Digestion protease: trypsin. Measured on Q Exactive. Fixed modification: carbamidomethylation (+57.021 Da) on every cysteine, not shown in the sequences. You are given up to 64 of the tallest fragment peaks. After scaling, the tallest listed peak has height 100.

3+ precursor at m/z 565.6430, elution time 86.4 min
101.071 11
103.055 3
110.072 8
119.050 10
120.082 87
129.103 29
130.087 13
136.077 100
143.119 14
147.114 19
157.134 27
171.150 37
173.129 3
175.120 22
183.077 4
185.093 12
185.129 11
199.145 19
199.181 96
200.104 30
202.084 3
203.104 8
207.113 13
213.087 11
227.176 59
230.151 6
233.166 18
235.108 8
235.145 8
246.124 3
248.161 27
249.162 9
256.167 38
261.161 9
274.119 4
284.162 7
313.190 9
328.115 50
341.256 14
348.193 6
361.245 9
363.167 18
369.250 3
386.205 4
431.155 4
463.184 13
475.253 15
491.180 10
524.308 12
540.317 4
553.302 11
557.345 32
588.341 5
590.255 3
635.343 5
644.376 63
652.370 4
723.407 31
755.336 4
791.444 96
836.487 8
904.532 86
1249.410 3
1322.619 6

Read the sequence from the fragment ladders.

The neutral mass of the precursor (m/z 565.6430, 3+) is 1693.907 Da.

The y ions, taken from the C-terminus, build up from water plus a proton (19.018):
y1 147.114: +128.096 = K
y2 248.161: +101.047 = T
y3 361.245: +113.084 = L/I
y4 524.308: +163.063 = Y
y5 652.370: +128.062 = Q
y6 723.407: +71.037 = A
y7 836.487: +113.080 = L/I
The whole peptide (MH+) lies 858.43 above the last y ion, matching an open gap

From the N-terminus, the b series, with one proton (1.007) as its origin:
b2 199.145: +198.138 = a mass that would fit V + V
b3 256.167: +57.022 = G
b4 369.250: +113.083 = L/I

The complement of y 836.487 lies 490.18 from b 369.250: an open gap

These steps get as far as <198.138>GL<490.18>LAQYLTK, leaving the gaps open. L is written for L/I.

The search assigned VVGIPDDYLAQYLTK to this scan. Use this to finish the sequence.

198.138 Da is VV, whose residues add up to 198.137.
490.18 Da is PDDY, whose residues add up to 490.170.
Peptide mass: 1693.893 Da (calculated).

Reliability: 99%
Ions assigned:
ion	m/z
imm Q	101.071
y1-H2O	129.103
y1-NH3	130.087
imm Y	136.077
y1	147.114
a2	171.150
b2	199.145
y2-H2O	230.151
y2	248.161
b3	256.167
LAQ internal	313.190
PDD internal	328.115
a4	341.256
YLA internal	348.193
y3	361.245
AQY internal	363.167
b4	369.250
PDDY internal	491.180
y4	524.308
y5-NH3	635.343
y5	652.370
y6	723.407
y7	836.487